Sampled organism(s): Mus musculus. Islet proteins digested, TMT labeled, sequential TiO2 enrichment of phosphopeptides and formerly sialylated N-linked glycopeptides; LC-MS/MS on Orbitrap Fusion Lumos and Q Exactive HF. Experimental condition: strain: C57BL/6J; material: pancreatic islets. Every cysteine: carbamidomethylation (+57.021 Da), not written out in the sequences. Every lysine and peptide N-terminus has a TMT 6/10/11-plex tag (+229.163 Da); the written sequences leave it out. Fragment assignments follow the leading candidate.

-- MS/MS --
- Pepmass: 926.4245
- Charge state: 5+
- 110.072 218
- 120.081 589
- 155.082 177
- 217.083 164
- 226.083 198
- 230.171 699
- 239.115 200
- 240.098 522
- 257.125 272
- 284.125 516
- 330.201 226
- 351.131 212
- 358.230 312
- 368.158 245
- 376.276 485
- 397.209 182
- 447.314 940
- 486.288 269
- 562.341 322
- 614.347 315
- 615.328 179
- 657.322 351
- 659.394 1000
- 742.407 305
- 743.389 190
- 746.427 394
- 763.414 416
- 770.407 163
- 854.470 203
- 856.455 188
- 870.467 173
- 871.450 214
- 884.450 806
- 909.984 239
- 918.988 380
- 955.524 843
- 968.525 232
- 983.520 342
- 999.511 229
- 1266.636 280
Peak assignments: no ion series assigned
ID: no peptide assigned